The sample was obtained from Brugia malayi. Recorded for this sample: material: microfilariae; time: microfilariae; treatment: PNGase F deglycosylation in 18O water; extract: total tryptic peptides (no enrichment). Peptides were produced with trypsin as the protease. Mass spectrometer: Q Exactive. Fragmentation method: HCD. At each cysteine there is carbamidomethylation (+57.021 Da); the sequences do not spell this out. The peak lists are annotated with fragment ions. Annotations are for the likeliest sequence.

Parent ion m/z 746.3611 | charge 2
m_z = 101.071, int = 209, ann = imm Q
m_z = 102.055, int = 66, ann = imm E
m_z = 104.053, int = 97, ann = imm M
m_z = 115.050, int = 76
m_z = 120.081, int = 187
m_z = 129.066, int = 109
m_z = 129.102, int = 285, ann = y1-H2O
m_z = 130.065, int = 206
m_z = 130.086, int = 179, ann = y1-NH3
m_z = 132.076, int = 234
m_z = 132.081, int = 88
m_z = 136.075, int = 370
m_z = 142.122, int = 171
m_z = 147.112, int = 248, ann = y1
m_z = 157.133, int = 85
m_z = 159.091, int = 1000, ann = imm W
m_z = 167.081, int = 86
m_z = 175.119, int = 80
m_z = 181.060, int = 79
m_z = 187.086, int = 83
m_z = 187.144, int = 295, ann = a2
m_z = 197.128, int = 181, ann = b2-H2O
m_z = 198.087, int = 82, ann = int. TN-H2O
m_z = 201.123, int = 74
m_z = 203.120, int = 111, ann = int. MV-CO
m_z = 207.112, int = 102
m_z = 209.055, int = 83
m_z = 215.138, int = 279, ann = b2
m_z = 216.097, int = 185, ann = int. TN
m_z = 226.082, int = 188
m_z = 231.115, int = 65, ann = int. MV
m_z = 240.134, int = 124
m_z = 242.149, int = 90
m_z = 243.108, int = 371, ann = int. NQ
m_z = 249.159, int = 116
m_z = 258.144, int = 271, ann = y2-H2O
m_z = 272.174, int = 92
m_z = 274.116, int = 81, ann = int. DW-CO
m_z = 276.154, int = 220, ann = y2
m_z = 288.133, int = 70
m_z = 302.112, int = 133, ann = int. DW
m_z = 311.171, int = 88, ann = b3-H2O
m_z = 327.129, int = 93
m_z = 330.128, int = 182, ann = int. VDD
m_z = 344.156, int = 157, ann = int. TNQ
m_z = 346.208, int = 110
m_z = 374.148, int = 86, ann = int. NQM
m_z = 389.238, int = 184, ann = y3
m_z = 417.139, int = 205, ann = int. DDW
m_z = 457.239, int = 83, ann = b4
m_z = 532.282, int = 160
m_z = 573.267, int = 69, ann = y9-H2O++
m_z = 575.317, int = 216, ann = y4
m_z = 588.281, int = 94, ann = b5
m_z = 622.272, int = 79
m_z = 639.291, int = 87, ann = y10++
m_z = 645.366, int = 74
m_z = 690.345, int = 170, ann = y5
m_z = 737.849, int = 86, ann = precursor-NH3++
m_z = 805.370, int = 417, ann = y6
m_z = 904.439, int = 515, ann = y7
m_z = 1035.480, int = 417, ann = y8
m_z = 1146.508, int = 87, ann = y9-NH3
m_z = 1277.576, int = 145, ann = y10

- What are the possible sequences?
  1. ITNQMVDDWLEK | confident

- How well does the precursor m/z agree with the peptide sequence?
  The computed m/z is 746.3610; the error is therefore +0.1 ppm.

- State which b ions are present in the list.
  b2, b4 and b5.

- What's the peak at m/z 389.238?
  The ion y3 gives the peak at m/z 389.238; it corresponds to the last 3 residues (LEK), charge 1+.